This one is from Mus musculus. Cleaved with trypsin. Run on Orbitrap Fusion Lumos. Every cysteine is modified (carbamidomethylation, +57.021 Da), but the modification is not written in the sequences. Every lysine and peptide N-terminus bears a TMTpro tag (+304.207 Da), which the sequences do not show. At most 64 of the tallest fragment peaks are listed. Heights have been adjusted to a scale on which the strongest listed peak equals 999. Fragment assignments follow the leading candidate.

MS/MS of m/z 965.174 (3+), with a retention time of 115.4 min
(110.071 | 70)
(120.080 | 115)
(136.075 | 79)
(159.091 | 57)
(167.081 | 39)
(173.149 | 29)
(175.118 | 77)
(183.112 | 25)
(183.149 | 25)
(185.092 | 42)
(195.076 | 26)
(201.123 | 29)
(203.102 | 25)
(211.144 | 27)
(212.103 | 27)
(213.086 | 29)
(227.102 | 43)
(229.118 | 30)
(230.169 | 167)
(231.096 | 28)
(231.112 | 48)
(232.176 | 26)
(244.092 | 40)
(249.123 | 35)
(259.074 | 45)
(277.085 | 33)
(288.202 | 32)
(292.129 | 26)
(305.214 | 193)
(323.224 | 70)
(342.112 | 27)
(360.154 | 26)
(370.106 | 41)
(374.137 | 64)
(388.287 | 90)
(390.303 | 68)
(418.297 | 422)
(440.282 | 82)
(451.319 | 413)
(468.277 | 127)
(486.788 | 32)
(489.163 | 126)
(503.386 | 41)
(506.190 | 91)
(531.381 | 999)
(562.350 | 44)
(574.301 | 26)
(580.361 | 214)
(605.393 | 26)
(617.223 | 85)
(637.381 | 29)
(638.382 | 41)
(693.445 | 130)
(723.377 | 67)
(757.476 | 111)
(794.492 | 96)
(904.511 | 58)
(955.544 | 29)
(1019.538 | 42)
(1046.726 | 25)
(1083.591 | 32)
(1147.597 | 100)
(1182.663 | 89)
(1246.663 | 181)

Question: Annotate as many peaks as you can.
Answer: [(120.080, "F immonium"), (183.149, "internal IP-CO"), (185.092, "internal TT-H2O"), (201.123, "internal EV-CO"), (203.102, "internal TT"), (211.144, "internal IP"), (213.086, "internal TE-H2O"), (227.102, "internal PE"), (229.118, "internal EV"), (231.096, "internal TE"), (231.112, "internal FT-H2O"), (244.092, "internal DQ"), (249.123, "internal FT"), (259.074, "internal EM(ox)-H2O"), (277.085, "internal EM(ox)"), (305.214, "whole tag"), (374.137, "internal PEM(ox)"), (390.303, "a1"), (418.297, "b1"), (451.319, "y1"), (489.163, "internal PEM(ox)D"), (503.386, "a2"), (531.381, "b2"), (562.350, "y2-H2O"), (580.361, "y2"), (617.223, "internal PEM(ox)DQ"), (693.445, "y3"), (757.476, "b4"), (794.492, "y4"), (904.511, "b5"), (955.544, "b6-CH4SO"), (1019.538, "b6"), (1083.591, "b7-CH4SO"), (1147.597, "b7"), (1182.663, "b8-CH4SO"), (1246.663, "b8")]

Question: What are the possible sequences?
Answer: LIPEM(ox)DQVFTEVEM(ox)TTLEK - confident